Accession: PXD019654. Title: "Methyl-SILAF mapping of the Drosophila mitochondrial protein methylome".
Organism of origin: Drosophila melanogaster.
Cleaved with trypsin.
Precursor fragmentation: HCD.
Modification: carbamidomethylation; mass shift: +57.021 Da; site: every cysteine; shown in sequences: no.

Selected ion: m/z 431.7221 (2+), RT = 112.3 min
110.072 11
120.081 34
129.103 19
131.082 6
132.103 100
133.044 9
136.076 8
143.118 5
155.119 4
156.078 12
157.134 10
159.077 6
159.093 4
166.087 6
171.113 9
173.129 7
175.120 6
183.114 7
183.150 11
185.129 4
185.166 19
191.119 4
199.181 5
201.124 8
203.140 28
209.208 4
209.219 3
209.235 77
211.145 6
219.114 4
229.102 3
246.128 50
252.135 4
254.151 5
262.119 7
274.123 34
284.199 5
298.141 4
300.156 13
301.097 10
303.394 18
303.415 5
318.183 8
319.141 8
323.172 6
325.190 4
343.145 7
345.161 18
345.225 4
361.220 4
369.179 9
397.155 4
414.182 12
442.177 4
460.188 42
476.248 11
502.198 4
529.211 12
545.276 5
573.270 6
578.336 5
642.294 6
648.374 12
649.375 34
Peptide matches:
  CIADLSAL (prob. 99%)
Precursor error: +3.5 ppm
Explained intensity: 39%
Backbone bonds with an ion: 6 of 7
Observed mass: 861.430 Da
Termini: one end was not made by the enzyme
Order taken from the database: C1-I2
Peak labels: y1 = 132.103, y2 = 203.140, b2 = 274.123, b3 = 345.161, b4 = 460.188, b5 = 573.270, y2-H2O = 185.129, b4-H2O = 442.177, b6-H2O = 642.294, a1 = 133.044, a2 = 246.128, a5 = 545.276, internal IAD = 300.156